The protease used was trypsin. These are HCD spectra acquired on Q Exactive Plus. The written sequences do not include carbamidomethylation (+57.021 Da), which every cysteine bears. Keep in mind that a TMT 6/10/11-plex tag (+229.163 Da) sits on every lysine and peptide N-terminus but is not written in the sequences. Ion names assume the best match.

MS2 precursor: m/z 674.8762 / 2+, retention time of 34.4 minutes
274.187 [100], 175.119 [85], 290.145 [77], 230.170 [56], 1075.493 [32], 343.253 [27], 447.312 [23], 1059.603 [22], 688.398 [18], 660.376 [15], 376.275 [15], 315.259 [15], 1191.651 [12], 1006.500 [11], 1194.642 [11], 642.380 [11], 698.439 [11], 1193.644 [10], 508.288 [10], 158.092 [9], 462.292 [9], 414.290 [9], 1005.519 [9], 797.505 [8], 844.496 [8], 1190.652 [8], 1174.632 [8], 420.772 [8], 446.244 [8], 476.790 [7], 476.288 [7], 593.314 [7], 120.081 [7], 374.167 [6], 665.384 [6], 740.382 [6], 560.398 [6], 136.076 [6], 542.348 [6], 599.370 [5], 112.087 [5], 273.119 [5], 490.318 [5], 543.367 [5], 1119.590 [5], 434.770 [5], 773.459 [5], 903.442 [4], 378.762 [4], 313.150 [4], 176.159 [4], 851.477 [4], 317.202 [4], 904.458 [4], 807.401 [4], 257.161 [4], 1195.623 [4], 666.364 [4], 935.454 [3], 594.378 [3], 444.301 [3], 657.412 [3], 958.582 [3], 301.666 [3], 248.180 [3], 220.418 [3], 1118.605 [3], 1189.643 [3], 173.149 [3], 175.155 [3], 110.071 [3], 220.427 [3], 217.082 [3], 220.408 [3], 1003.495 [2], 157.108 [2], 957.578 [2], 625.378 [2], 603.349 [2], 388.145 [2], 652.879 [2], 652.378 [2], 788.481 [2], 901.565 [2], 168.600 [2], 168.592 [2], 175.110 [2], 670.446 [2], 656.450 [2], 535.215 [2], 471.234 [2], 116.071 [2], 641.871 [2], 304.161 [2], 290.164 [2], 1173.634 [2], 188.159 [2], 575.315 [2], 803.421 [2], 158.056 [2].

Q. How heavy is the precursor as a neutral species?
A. 1347.738 Da; that is (m/z − 1.00728) times 2.

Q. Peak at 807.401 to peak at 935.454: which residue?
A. They sit 128.053 apart, and that matches glutamine (Q) (residue mass 128.059).

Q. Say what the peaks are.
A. 175.119 y1 +R, 290.145 y2 +D, 807.401 y7, 935.454 y8 +Q, 1006.500 y9 +A, 343.253 b1 +L, 414.290 b2 +A, 542.348 b3 +Q, 599.370 b4 +G, 698.439 b5 +V, 797.505 b6 +V, 1059.603 b8 +FD, 1174.632 b9 +D, 157.108 y1-H2O, 158.092 y1-NH3, 273.119 y2-NH3, 388.145 y3-NH3, 535.215 y4-NH3, 315.259 a1, 670.446 a5, 666.364 p-NH3 2+, 112.087 imm R-NH3, 120.081 imm F, 230.170 intact tag

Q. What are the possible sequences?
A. {"LAQGVVFDDR": 0.99}

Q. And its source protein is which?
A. Cyclic nucleotide-binding protein (DQK91_15115, A0A6P1ZHI2), residues 176 to 185.

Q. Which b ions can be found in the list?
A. b1, b2, b3, b4, b5, b6, b8 and b9.

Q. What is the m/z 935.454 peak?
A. The peak at m/z 935.454 is the ion y8, which here means the last 8 residues (QGVVFDDR), charge 1+.

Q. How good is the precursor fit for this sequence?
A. That is an error of +2.1 ppm, since the calculated m/z is 674.8748.